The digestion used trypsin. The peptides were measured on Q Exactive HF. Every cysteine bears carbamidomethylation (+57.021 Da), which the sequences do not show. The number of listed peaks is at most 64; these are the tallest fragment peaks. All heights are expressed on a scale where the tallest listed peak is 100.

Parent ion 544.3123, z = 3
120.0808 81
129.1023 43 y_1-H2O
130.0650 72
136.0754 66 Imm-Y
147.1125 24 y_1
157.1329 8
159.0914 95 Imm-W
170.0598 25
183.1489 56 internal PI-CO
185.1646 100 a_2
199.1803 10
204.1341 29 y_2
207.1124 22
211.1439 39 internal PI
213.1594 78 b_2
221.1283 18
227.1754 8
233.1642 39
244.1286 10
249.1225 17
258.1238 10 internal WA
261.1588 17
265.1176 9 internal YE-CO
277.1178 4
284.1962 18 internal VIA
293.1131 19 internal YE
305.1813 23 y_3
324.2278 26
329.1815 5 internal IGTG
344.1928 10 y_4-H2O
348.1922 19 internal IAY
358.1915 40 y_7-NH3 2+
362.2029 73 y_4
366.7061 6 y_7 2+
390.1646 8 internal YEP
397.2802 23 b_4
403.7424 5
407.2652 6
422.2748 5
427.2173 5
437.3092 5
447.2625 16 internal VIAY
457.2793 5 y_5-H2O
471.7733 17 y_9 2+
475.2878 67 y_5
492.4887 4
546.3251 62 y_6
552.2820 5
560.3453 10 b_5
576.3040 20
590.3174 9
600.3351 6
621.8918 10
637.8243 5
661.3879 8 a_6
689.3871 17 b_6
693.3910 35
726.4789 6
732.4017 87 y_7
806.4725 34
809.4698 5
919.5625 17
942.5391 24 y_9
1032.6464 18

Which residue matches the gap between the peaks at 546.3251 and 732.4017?
Difference 186.0766, in line with tryptophan (W) (residue mass 186.0793).

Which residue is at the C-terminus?
K, lysine.

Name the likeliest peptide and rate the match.
IVIAYEPIWAIGTGK
Confidence: 85%
Not ruled out: IVLAYEPIWAIGTGK (confidence 15%)
Leucine and isoleucine cannot be told apart here.

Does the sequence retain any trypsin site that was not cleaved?
Missed cleavages: none.